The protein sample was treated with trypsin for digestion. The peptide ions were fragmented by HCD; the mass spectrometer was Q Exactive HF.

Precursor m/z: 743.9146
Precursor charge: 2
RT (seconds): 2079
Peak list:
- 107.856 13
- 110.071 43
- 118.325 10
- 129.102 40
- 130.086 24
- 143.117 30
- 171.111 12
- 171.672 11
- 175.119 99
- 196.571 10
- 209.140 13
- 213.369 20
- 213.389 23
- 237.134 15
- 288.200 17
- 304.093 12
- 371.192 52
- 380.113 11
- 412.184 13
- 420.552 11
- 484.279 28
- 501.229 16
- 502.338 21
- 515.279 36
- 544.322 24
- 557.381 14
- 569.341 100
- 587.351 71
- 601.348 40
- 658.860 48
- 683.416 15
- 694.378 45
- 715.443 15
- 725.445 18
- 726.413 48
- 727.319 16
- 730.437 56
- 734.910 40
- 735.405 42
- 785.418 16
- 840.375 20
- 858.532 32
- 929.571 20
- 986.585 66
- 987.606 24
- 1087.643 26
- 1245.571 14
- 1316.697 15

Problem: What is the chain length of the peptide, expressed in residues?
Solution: Length: 14 residues.

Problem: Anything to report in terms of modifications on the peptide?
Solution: No, none to report.

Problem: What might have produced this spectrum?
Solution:
1. VADNTGAKEVLTIR, probability 0.99

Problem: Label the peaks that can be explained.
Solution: 175.12 y1; 288.20 y2; 502.34 y4; 730.44 y6; 858.53 y7; 929.57 y8; 986.59 y9; 1087.64 y10; 544.32 y10^2; 601.35 y11^2; 1316.70 y12; 658.86 y12^2; 694.38 y13^2; 171.11 b2; 501.23 b5; 143.12 a2; 734.91 p-H2O^2; 735.41 p-NH3^2

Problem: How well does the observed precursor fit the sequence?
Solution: That is an error of -0.3 ppm, since the calculated m/z is 743.9148.

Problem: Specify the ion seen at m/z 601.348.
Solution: m/z 601.348, ion y11^2, the last 11 residues (NTGAKEVLTIR), charge 2+.

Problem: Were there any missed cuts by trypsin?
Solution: 1 left uncut: after K8.